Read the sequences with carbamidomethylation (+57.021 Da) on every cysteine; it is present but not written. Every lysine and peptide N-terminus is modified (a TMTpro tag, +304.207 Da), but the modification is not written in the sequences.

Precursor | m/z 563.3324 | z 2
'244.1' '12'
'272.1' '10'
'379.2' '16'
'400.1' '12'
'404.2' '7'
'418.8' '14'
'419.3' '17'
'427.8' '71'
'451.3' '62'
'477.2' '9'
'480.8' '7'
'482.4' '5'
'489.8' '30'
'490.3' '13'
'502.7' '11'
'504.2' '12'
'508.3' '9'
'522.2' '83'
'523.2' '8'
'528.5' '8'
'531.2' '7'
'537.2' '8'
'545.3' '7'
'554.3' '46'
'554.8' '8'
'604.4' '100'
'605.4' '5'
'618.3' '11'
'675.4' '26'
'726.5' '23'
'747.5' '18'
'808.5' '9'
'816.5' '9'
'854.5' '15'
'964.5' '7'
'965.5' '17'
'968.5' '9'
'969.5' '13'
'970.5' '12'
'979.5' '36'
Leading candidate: ALDAYLR, 30%; LADAYLR, 10%
Another sequence also explains some of the peaks.
Measured neutral mass: 1124.650 Da
Peak annotations, taking the likeliest candidate:
* 451.3 = y3 +YLR
* 522.2 = y4 +A
* 604.4 = b3 +ALD
* 675.4 = b4 +A
* 554.3 = precursor-H2O^2
* 523.2 = y4 M+1
* 605.4 = b3 M+1

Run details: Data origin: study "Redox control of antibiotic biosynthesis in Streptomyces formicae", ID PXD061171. Sample organism: Streptomyces formicae. Recorded for this sample: material: whole-cell biomass; medium: SFM agar; time: 5 days growth. Proteins were cut into peptides with trypsin. Data were collected with CID fragmentation on Orbitrap Eclipse. Fragment masses are of low resolution, good to about 0.5 m/z.